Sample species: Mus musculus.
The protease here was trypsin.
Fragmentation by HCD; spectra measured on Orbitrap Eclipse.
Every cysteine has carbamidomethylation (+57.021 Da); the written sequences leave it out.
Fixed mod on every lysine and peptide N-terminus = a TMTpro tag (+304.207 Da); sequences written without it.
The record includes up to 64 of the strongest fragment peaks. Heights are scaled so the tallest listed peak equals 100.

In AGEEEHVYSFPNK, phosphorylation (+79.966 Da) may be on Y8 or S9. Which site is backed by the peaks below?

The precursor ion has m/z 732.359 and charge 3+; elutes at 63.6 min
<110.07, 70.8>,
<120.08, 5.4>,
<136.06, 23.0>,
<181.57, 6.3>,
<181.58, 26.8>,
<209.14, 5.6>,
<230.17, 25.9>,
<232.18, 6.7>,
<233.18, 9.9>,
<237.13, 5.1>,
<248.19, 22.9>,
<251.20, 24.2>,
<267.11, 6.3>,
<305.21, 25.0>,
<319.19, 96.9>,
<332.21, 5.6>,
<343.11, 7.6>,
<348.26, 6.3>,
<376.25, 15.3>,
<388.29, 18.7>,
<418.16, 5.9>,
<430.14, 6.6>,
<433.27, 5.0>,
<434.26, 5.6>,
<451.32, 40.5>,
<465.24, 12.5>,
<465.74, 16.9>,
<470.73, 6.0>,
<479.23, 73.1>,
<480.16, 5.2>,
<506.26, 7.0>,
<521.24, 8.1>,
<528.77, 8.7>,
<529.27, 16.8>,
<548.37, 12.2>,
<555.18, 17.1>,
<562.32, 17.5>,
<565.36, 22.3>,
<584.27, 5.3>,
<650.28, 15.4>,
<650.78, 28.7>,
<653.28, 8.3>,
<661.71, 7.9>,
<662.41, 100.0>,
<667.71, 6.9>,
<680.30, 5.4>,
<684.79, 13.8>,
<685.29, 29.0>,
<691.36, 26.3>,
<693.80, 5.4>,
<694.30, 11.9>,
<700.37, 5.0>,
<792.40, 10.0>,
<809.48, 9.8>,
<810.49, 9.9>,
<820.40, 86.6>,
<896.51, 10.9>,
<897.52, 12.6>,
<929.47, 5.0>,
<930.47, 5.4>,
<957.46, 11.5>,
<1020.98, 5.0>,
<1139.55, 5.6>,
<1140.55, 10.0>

Y8 bears the modification, and the peptide is AGEEEHVY[Phospho]SFPNK. The modification must be on Y8, not on S9, to fit b_8++ at 650.28 and y_5 at 896.51.

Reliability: 99%
Peaks accounted for: 451.32 -> y_1, 565.36 -> y_2, 662.41 -> y_3, 809.48 -> y_4, 896.51 -> y_5, 1139.55 -> y_6, 376.25 -> b_1, 433.27 -> b_2, 562.32 -> b_3, 691.36 -> b_4, 820.40 -> b_5, 957.46 -> b_6, 479.23 -> b_6++, 528.77 -> b_7++, 650.28 -> b_8++, 693.80 -> b_9++, 684.79 -> b_9-H2O++, 348.26 -> a_1, 792.40 -> a_5, 929.47 -> a_6, 209.14 -> internal HV-CO, 237.13 -> internal HV, 267.11 -> internal EH, 343.11 -> internal VY[Phospho], 430.14 -> internal VY[Phospho]S, 480.16 -> internal HVY[Phospho], 110.07 -> imm H, 120.08 -> imm F, 305.21 -> tag ion, 810.49 -> y_4 isotope, 930.47 -> a_6 isotope